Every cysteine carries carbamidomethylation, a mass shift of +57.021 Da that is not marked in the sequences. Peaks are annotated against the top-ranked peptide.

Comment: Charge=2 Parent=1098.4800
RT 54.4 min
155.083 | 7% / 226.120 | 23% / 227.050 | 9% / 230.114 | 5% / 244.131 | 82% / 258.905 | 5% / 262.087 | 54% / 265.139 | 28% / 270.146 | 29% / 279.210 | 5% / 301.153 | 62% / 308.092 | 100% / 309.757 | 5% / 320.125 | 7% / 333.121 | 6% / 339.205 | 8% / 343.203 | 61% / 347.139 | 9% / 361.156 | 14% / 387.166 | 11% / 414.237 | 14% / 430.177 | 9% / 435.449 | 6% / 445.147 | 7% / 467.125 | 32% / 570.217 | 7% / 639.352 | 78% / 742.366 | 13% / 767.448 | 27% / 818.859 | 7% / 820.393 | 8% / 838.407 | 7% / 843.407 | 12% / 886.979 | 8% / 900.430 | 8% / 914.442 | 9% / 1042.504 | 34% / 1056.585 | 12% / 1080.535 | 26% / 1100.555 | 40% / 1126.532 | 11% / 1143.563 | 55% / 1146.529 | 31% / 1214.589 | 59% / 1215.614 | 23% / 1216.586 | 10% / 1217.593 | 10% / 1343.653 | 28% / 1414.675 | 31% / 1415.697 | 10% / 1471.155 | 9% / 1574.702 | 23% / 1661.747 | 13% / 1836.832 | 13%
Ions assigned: 244.131 (y2), 301.153 (y3), 414.237 (y4), 639.352 (y6), 767.448 (y7), 1042.504 (y9), 1143.563 (y10), 1214.589 (y11), 1343.653 (y12), 1414.675 (y13), 1574.702 (y14), 1661.747 (y15), 262.087 (b2), 361.156 (b3), 226.120 (y2-H2O), 1126.532 (y10-NH3), 430.177 (b4-H2O), 155.083 (internal GP), 339.205 (internal PQI), 347.139 (internal CVS)
Possible peptides:
1) TCVSSSCAEATCDKPQIGPQ: 0.99
Mods: only the fixed ones | Monoisotopic mass: 2194.9293 Da | Mass error: +7.3 ppm | Bonds covered: 14 of 19 | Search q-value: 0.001 | Observed mass: 2194.945 Da | Order taken from the database: T1-C2, C12-D13, P15-Q16, P19-Q20

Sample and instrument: The study covers Ixodes scapularis and Oryctolagus cuniculus. Sample details: extract: urea protein extract, trypsin digest. The sample was digested using trypsin. Measurements were performed with Q Exactive HF as the instrument.